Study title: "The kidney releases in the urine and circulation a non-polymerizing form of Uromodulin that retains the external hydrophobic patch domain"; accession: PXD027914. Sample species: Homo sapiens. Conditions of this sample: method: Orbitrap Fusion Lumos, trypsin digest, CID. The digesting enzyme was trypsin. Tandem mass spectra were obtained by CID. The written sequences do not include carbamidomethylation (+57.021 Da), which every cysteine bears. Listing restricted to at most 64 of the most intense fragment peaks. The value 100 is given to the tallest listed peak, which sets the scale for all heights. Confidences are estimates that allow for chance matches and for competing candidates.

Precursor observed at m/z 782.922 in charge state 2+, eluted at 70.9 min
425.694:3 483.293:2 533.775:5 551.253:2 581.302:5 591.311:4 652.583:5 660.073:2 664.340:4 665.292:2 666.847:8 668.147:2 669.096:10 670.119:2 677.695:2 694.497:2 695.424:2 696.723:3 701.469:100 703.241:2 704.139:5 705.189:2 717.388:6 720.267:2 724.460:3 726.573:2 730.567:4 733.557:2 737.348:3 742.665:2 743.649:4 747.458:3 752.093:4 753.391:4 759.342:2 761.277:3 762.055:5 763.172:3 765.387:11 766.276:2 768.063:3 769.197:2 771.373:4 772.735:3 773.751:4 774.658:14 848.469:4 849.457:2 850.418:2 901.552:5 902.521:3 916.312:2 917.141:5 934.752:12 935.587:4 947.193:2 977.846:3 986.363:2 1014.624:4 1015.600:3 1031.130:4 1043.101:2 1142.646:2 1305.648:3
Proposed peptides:
* LDGHQLLAGGEVDLK | 0.75
* something else | 0.25
Observed mass: 1563.829 Da
Annotation: 551.253 (b5) | 664.340 (b6) | 717.388 (y7) | 771.373 (y8-NH3) | 848.469 (b8) | 1142.646 (y11) | 1305.648 (b13)